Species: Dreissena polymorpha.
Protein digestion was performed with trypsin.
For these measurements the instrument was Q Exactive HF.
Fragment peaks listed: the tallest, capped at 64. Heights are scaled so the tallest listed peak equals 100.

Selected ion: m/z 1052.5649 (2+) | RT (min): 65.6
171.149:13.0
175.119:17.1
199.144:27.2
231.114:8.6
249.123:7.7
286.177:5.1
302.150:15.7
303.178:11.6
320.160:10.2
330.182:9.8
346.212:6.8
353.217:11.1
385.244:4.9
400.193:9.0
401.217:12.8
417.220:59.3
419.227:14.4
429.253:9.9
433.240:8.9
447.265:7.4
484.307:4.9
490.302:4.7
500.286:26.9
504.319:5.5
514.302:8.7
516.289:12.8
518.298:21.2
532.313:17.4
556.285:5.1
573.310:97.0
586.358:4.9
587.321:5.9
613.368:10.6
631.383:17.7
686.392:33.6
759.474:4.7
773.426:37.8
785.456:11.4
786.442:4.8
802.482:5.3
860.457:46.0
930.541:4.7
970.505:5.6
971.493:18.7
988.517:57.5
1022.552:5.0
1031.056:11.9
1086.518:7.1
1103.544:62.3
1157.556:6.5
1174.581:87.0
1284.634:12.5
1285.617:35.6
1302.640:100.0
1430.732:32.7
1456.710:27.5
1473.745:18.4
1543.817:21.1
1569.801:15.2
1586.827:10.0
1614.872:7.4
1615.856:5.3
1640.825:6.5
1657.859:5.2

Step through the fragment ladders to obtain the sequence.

Charge 2+ and m/z 1052.5649 put the neutral mass of the precursor at 2103.115 Da.

Series: y; read from: C-terminus; start: water plus a proton (19.018):
y1 175.119: +156.101 = R
y2 303.178: +128.059 = Q
y3 417.220: +114.042 = N
y4 516.289: +99.069 = V
y5 573.310: +57.021 = G
y6 686.392: +113.082 = L/I
y7 773.426: +87.034 = S
y8 860.457: +87.031 = S
y9 988.517: +128.060 = Q
y10 1103.544: +115.027 = D
y11 1174.581: +71.037 = A
y12 1302.640: +128.059 = Q
y13 1473.745: +171.105 = K(+43.01)
y14 1586.827: +113.082 = L/I
y15 1657.859: +71.032 = A
How far from the last y ion to MH+? 446.26 = an unread stretch

Start at 1.007 (a proton) and follow the b series from the N-terminus:
b2 199.144: +198.137 = a mass that would fit V + V
b3 346.212: +147.068 = F
b4 447.265: +101.053 = T
b5 518.298: +71.033 = A
b6 631.383: +113.085 = L/I
b7 802.482: +171.099 = K(+43.01)
b8 930.541: +128.059 = Q

From these steps alone: [198.137 Da]FTALK(carb)QADQSSLGVNQR. Each L may be isoleucine.

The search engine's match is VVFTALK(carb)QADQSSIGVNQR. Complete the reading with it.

Gap 198.137 -> VV (198.137)
Whole peptide: calculated 2103.107 Da, measured 2103.115.

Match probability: 90%
Assignments: 171.149 -> a2, 175.119 -> y1, 199.144 -> b2, 231.114 -> internal-FT-H2O, 249.123 -> internal-FT, 286.177 -> internal-TAL, 302.150 -> internal-FTA-H2O, 303.178 -> y2, 320.160 -> internal-FTA, 346.212 -> b3, 400.193 -> y3-NH3, 417.220 -> y3, 419.227 -> internal-VFTA, 429.253 -> b4-H2O, 447.265 -> b4, 490.302 -> a5, 500.286 -> b5-H2O, 516.289 -> y4, 518.298 -> b5, 556.285 -> y5-NH3, 573.310 -> y5, 613.368 -> b6-H2O, 631.383 -> b6, 686.392 -> y6, 773.426 -> y7, 785.456 -> b7-NH3, 802.482 -> b7, 860.457 -> y8, 930.541 -> b8, 970.505 -> y9-H2O, 971.493 -> y9-NH3, 988.517 -> y9, 1086.518 -> y10-NH3, 1103.544 -> y10, 1157.556 -> y11-NH3, 1174.581 -> y11, 1284.634 -> y12-H2O, 1285.617 -> y12-NH3, 1302.640 -> y12, 1456.710 -> y13-NH3, 1473.745 -> y13, 1569.801 -> y14-NH3, 1586.827 -> y14, 1640.825 -> y15-NH3, 1657.859 -> y15